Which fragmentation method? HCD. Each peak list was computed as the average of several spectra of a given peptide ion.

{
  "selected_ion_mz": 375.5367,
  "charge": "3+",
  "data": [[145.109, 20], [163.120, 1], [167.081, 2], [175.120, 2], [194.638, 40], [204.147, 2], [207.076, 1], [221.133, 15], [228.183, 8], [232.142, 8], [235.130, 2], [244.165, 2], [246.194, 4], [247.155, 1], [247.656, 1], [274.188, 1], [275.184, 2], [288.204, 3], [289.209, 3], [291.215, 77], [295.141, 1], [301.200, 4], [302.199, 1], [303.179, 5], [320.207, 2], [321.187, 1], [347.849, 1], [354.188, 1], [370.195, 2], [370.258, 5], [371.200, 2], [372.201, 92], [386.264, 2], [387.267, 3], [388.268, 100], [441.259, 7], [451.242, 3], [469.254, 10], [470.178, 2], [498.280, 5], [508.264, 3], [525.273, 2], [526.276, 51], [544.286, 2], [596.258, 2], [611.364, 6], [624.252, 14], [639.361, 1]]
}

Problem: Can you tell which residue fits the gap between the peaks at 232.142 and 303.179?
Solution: A difference of 71.037 is observed; it matches alanine (A), residue mass 71.037.

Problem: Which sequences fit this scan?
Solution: [iTRAQ4plex]-SAS[Phospho]PGLPK[iTRAQ4plex]
Confidence: very high

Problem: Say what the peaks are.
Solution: 388.268 [y2], 372.201 [b3-H3PO4], 291.215 [y1], 526.276 [b5-H3PO4], 194.638 [y2^2+], 145.109 [tag ion], 624.252 [b5], 469.254 [b4-H3PO4], 232.142 [b1], 303.179 [b2], 370.258 [y2-H2O], 204.147 [a1], 596.258 [a5], 470.178 [b3], 275.184 [a2], 639.361 [b6-H3PO4], 274.188 [y1-NH3]

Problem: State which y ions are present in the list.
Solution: y1 and y2.

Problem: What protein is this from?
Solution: Protein SET (Set, Q9EQU5), residues 28 to 35.